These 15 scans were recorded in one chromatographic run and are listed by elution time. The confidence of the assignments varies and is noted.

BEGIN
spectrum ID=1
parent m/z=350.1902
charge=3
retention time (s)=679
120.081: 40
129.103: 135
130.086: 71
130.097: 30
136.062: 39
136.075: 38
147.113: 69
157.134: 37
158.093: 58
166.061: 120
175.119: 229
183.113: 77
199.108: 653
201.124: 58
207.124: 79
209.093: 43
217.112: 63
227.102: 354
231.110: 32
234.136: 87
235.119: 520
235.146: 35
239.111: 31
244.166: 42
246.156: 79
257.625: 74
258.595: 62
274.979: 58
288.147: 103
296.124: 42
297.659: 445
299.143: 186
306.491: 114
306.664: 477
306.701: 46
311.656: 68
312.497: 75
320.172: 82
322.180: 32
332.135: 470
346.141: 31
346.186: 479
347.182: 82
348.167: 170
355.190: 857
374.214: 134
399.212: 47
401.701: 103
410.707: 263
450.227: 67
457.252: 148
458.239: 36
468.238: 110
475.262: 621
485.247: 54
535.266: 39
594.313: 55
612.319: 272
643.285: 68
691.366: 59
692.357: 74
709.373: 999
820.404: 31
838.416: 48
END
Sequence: IPEPHTQAR [almost certain]
What each peak is: y1 = 175.119, y2 = 246.156, y3 = 374.214, y4 = 475.262, y5 = 612.319, y5²⁺ = 306.664, y6 = 709.373, y6²⁺ = 355.190, y7 = 838.416, y8²⁺ = 468.238, y8³⁺ = 312.497, y1-NH3 = 158.093, y4-H2O = 457.252, y4-NH3 = 458.239, y5-H2O = 594.313, y5-H2O²⁺ = 297.659, y6-H2O = 691.366, y6-H2O²⁺ = 346.186, y7-H2O = 820.404, y7-H2O²⁺ = 410.707, PE-CO internal = 199.108, PH-CO internal = 207.124, PE-H2O internal = 209.093, PE internal = 227.102, PH internal = 235.119, HT internal = 239.111

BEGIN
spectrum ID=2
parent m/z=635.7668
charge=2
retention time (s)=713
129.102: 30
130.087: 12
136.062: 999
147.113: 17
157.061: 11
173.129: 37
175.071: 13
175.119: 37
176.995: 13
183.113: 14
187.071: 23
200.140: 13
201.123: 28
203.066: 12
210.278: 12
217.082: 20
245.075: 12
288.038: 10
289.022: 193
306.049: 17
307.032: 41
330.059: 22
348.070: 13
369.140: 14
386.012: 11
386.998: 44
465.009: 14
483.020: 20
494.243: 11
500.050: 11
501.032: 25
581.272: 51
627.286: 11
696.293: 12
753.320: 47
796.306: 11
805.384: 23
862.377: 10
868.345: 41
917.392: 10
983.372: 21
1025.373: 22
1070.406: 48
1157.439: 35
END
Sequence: LSSDDGDSSTMR [almost certain]
What each peak is: y1 = 175.119, y4 = 494.243, y5 = 581.272, y6 = 696.293, y7 = 753.320, y8 = 868.345, y9 = 983.372, y10 = 1070.406, y11 = 1157.439, b2 = 201.123, b2-H2O = 183.113, a2 = 173.129

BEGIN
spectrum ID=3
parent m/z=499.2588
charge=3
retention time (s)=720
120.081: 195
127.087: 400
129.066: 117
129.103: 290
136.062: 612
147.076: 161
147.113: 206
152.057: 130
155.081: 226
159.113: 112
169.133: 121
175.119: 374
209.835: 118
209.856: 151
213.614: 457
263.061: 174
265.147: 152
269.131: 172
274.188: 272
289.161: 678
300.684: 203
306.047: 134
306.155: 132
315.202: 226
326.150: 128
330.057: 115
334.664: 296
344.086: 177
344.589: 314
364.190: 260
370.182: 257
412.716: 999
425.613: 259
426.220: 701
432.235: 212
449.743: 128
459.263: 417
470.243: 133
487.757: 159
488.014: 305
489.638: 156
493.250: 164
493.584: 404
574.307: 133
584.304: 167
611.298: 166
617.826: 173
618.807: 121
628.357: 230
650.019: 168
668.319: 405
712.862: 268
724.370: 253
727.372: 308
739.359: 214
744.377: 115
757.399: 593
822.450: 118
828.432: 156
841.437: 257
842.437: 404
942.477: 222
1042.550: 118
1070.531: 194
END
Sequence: AGFRPVEAGGQHGGR [almost certain]
What each peak is: y1 = 175.119, y3 = 289.161, y4 = 426.220, y4²⁺ = 213.614, y6 = 611.298, y6²⁺ = 306.155, y7 = 668.319, y7²⁺ = 334.664, y8 = 739.359, y8²⁺ = 370.182, y14²⁺ = 712.862, b2 = 129.066, b4 = 432.235, b5²⁺ = 265.147, b6 = 628.357, b7 = 757.399, b8 = 828.432, b10 = 942.477, b11 = 1070.531, y5-NH3²⁺ = 269.131, y7-NH3²⁺ = 326.150, precursor-H2O³⁺ = 493.250, precursor-NH3³⁺ = 493.584, imm(F) = 120.081

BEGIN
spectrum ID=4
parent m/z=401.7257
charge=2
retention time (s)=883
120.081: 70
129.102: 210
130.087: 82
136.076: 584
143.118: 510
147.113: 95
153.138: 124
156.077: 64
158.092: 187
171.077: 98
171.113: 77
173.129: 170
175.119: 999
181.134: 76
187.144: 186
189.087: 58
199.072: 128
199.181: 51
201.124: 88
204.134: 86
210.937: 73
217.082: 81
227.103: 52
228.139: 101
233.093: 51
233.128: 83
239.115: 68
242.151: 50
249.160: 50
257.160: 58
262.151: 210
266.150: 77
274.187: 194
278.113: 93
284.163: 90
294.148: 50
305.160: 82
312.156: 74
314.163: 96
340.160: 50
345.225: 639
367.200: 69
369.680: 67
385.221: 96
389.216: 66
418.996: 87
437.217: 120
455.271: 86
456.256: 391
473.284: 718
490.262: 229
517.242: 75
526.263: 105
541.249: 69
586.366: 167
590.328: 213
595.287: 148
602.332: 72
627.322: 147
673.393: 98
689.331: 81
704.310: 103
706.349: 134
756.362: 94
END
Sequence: ESIQAVR [almost certain]
What each peak is: y1 = 175.119, y2 = 274.187, y3 = 345.225, y4 = 473.284, y5 = 586.366, y6 = 673.393, b2 = 217.082, y1-NH3 = 158.092, y2-NH3 = 257.160, y4-H2O = 455.271, y4-NH3 = 456.256, b2-H2O = 199.072, b3-H2O = 312.156, a2 = 189.087
Likely also present: GLYNEHTVDR (3+, m/z 401.86): b2 = 171.113, y3 = 389.216, y4 = 490.262, y5 = 627.322, y6 = 756.362

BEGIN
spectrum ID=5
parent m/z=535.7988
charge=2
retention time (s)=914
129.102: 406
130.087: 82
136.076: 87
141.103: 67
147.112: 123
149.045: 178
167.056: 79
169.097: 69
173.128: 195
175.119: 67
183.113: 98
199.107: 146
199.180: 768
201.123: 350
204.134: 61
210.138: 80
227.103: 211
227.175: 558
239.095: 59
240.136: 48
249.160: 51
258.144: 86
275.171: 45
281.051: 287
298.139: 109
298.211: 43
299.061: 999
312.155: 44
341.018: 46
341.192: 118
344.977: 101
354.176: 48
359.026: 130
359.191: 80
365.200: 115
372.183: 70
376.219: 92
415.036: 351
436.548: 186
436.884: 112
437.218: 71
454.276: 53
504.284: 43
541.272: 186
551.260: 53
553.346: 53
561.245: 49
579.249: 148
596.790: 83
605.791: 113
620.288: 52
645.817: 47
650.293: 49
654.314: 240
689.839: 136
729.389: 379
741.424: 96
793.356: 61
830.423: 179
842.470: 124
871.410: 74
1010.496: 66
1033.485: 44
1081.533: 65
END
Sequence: EVTSTVLHGK [highly likely]
What each peak is: y1 = 147.112, y2 = 204.134, y3 = 341.192, y4 = 454.276, y5 = 553.346, y7 = 741.424, y8 = 842.470, y1-H2O = 129.102, y1-NH3 = 130.087, b3-H2O = 312.155, a2 = 201.123
Likely also present: LLAPEAGSHPQQTQK (3+, m/z 535.62): b2 = 227.175, y2 = 275.171, b3 = 298.211, y3 = 376.219, y6 = 729.389, y9 = 1010.496, y10 = 1081.533

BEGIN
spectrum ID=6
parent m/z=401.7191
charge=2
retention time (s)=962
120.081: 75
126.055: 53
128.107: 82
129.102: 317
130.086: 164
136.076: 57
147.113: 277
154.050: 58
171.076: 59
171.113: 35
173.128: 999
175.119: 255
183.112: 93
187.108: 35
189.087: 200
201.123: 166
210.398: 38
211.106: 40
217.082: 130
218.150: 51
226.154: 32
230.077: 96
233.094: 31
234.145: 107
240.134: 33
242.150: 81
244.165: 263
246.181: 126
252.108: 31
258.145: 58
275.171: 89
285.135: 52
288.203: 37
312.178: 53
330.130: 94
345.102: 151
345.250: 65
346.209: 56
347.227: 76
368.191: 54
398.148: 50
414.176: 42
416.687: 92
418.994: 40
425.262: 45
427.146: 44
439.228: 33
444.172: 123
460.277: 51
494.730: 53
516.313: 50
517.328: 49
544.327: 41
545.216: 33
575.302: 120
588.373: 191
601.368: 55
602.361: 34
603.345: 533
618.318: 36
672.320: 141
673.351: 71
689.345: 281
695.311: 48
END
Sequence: QLAEDVK [about even]; alternatively LGDLEGAK [less likely]; alternatively LQAEDVK [less likely]
What each peak is (first sequence): y1 = 147.113, y2 = 246.181, b2 = 242.150, y1-H2O = 129.102, y1-NH3 = 130.086

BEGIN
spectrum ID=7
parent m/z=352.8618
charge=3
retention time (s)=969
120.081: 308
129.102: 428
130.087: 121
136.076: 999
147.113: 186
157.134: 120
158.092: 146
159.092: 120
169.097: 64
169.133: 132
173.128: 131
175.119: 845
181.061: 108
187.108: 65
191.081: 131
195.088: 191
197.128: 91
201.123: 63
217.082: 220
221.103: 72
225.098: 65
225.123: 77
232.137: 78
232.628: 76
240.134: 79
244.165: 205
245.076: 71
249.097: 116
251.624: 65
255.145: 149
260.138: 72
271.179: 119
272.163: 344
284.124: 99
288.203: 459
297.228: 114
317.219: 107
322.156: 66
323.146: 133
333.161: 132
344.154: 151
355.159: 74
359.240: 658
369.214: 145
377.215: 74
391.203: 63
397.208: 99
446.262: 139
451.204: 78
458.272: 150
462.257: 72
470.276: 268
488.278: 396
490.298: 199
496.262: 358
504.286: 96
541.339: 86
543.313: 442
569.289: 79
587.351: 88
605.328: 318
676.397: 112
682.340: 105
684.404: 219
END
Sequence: DEKPVEAIR [almost certain]
What each peak is: y1 = 175.119, y2 = 288.203, y3 = 359.240, y4 = 488.278, y5 = 587.351, y6 = 684.404, b2 = 245.076, b5 = 569.289, y1-NH3 = 158.092, y2-NH3 = 271.179, y4-H2O = 470.276, b3-H2O = 355.159, a2 = 217.082, PVEA internal = 397.208

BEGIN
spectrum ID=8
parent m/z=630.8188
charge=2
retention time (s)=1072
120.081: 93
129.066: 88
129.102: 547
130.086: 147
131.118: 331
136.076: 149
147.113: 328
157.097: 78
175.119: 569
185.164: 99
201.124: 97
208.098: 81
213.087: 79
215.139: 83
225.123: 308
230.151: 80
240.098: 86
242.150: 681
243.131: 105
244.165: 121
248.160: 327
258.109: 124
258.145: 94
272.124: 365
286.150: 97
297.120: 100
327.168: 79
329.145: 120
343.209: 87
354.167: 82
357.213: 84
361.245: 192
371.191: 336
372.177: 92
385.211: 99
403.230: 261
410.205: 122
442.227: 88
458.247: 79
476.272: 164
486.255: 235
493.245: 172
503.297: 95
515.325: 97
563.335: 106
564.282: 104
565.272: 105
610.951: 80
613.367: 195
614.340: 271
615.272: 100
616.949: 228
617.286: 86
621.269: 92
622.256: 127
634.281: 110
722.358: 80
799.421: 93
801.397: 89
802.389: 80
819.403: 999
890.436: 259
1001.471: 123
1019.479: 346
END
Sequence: LQEAPSAASQMK [almost certain]
What each peak is: y1 = 147.113, y4 = 493.245, y5 = 564.282, y7 = 722.358, y8 = 819.403, y8²⁺ = 410.205, y9 = 890.436, y10 = 1019.479, b2 = 242.150, b3 = 371.191, b4 = 442.227, y1-H2O = 129.102, y1-NH3 = 130.086, y8-H2O = 801.397, y8-NH3 = 802.389, y10-H2O = 1001.471, y11-H2O²⁺ = 565.272, b2-NH3 = 225.123, b3-NH3 = 354.167, APSA internal = 327.168, QEA internal = 329.145

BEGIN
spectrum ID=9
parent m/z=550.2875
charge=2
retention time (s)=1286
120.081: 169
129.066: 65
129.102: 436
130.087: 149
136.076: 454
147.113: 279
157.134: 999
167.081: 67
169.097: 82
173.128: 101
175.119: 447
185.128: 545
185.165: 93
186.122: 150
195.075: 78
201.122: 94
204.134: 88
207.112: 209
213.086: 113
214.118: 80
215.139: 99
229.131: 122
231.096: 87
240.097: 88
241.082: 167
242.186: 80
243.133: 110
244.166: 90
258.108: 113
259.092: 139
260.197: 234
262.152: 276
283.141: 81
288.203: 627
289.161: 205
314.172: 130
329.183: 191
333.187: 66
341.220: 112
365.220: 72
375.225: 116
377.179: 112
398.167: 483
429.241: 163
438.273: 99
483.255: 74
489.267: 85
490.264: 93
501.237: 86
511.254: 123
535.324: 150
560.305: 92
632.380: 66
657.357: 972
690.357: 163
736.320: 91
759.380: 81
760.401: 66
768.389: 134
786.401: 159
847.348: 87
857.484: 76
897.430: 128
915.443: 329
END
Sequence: ALEEPANDIK [almost certain]
What each peak is: y1 = 147.113, y2 = 260.197, y3 = 375.225, y4 = 489.267, y5 = 560.305, y6 = 657.357, y6²⁺ = 329.183, y7 = 786.401, y8 = 915.443, b2 = 185.128, b3 = 314.172, y1-H2O = 129.102, y1-NH3 = 130.087, y2-H2O = 242.186, y7-H2O = 768.389, y8-H2O = 897.430, a2 = 157.134, PAN internal = 283.141, PAND internal = 398.167, PANDI internal = 511.254

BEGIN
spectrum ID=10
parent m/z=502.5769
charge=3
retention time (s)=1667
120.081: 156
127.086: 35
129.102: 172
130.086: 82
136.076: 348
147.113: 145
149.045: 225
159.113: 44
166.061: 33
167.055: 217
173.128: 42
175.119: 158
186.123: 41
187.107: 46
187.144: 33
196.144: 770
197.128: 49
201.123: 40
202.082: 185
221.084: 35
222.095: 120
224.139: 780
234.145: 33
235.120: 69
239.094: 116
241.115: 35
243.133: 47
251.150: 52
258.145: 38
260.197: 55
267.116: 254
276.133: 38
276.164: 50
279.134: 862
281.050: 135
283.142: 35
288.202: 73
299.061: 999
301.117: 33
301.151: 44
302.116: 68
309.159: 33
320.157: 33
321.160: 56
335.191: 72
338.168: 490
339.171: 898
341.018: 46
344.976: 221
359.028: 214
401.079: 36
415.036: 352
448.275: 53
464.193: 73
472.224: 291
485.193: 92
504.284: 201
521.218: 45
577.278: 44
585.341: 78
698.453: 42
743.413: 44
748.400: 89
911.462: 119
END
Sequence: MYSNVYYHITSK [highly likely]
What each peak is: y1 = 147.113, y2 = 234.145, y3 = 335.191, y4 = 448.275, y5 = 585.341, y6 = 748.400, y7 = 911.462, y1-H2O = 129.102, y1-NH3 = 130.086, a2 = 267.116, imm(Y) = 136.076

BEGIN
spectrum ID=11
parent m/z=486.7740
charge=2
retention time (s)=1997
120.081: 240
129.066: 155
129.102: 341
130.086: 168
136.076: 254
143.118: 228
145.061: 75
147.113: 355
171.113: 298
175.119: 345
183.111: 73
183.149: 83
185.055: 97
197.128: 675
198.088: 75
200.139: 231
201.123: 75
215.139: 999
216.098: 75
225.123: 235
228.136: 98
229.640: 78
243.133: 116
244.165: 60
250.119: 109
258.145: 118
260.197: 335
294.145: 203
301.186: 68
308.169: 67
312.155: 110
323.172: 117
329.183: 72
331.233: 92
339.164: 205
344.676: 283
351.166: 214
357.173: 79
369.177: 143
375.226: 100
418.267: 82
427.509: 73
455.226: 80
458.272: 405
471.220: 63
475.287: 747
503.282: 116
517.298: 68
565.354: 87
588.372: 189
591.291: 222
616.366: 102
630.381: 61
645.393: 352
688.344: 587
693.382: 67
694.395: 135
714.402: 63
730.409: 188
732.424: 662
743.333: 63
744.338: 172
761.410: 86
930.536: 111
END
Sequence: EINLQDIK [almost certain]
What each peak is: y1 = 147.113, y2 = 260.197, y3 = 375.226, y4 = 503.282, y5 = 616.366, y6 = 730.409, b2 = 243.133, b3 = 357.173, y1-H2O = 129.102, y1-NH3 = 130.086, b2-H2O = 225.123, b3-H2O = 339.164, a2 = 215.139, a3 = 329.183, NLQD internal = 471.220

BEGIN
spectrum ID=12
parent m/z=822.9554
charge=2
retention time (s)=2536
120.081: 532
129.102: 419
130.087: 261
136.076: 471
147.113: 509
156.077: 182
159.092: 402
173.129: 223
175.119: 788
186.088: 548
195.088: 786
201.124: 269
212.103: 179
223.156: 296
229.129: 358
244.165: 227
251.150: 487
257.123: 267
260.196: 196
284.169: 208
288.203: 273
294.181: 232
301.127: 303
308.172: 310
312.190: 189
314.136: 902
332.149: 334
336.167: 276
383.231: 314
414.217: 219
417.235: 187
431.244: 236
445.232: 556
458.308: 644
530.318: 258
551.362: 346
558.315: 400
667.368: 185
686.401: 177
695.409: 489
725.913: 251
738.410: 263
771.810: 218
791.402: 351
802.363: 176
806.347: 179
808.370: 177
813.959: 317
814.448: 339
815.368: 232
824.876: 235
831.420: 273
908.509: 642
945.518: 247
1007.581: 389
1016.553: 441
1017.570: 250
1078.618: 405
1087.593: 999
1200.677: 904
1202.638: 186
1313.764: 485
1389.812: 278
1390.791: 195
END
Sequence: HGHLIAAQMLDVAIR [almost certain]
What each peak is: y1 = 175.119, y2 = 288.203, y4 = 458.308, y8 = 945.518, y9 = 1016.553, y10 = 1087.593, y11 = 1200.677, y12 = 1313.764, y13²⁺ = 725.913, b2 = 195.088, b3 = 332.149, b4 = 445.232, b5 = 558.315, b3-H2O = 314.136, a4 = 417.235, a5 = 530.318, precursor-NH3²⁺ = 814.448, GHL internal = 308.172

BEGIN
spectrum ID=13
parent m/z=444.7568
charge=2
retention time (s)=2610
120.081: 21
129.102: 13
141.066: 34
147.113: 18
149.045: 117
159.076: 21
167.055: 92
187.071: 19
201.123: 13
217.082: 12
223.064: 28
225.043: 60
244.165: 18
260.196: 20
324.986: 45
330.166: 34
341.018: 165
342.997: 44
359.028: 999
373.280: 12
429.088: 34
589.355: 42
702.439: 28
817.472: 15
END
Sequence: ADLSELLK [highly likely]
What each peak is: y1 = 147.113, y2 = 260.196, y3 = 373.280, y5 = 589.355, y6 = 702.439, y7 = 817.472, b2 = 187.071, y1-H2O = 129.102, a2 = 159.076

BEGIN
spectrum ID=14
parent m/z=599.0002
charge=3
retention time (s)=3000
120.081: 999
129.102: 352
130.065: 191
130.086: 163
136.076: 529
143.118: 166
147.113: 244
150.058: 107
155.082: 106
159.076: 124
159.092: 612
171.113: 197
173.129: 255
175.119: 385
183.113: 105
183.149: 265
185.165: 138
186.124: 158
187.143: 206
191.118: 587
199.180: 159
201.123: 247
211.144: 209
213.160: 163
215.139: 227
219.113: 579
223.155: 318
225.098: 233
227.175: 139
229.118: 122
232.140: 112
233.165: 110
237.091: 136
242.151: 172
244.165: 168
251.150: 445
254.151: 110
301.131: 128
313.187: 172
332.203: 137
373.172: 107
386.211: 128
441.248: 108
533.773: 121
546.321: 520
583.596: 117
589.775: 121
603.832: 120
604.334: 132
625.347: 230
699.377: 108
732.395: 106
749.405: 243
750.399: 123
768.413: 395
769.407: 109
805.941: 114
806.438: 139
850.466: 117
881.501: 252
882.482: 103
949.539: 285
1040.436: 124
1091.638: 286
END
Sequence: AFLTGVDPILGHQLSAR [highly likely]
What each peak is: y1 = 175.119, y7 = 768.413, y8 = 881.501, y8²⁺ = 441.248, y10 = 1091.638, y10²⁺ = 546.321, y11²⁺ = 603.832, y14²⁺ = 732.395, b2 = 219.113, b3 = 332.203, y7-H2O = 750.399, a2 = 191.118, TGVD internal = 373.172, imm(F) = 120.081, y11²⁺ isotope = 604.334

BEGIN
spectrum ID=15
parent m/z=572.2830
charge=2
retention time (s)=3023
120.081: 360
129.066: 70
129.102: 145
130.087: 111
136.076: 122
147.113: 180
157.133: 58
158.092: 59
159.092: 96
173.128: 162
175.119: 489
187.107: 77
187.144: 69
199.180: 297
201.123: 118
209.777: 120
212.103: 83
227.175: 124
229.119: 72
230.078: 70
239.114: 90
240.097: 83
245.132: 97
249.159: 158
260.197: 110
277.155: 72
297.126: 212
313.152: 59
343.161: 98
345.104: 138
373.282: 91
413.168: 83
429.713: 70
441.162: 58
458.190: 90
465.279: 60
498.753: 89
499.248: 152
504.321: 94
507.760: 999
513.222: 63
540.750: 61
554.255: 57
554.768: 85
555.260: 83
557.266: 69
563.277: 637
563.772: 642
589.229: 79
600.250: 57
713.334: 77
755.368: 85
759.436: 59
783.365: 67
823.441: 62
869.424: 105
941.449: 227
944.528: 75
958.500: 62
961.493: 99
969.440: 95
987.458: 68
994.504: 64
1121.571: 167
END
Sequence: QSPAAAEQWR [more likely than not]
What each peak is: y1 = 175.119, b3 = 313.152, b8 = 783.365, b9 = 969.440, y1-NH3 = 158.092, y9-H2O²⁺ = 499.248, a8 = 755.368, a9 = 941.449, precursor-H2O²⁺ = 563.277, precursor-NH3²⁺ = 563.772, AAAE internal = 343.161, imm(W) = 159.092

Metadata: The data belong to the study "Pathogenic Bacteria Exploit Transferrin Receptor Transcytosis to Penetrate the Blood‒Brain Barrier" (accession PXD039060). This one is from Homo sapiens. Sample details: strain: HBMEC (human brain microvascular endothelial cells). Protease used: trypsin. Spectra were recorded on Q Exactive HF using HCD fragmentation.